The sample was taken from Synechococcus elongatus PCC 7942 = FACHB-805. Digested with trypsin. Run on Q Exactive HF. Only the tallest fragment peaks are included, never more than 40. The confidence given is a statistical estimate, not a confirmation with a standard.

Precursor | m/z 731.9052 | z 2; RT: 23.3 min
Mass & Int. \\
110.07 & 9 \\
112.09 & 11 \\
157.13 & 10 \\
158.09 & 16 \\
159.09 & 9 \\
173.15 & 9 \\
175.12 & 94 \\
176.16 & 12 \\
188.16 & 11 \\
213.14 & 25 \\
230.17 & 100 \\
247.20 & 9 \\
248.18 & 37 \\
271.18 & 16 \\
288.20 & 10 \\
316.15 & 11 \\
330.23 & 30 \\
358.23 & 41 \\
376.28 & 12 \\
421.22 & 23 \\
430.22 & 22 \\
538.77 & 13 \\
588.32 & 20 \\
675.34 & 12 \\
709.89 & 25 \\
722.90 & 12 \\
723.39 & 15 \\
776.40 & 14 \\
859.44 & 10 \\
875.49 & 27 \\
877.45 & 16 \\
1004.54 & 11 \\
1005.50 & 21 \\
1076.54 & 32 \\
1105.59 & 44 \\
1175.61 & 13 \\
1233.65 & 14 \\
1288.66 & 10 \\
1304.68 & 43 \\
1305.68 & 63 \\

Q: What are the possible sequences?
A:
1) [TMT6plex]-QTESTTQAVIR (very high, 99%)

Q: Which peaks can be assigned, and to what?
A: {"112.09": "Imm-R-NH3", "158.09": "y1-NH3", "175.12": "y1", "230.17": "cleaved tag", "271.18": "y2-NH3", "288.20": "y2", "330.23": "a1", "358.23": "b1", "588.32": "b3", "675.34": "b4", "722.90": "precursor-H2O²⁺", "723.39": "precursor-NH3²⁺", "776.40": "b5", "859.44": "b6-H2O", "875.49": "y8", "877.45": "b6", "1004.54": "y9", "1005.50": "b7", "1076.54": "b8", "1105.59": "y10", "1175.61": "b9"}

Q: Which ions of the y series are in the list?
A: y1, y2, y8, y9 and y10.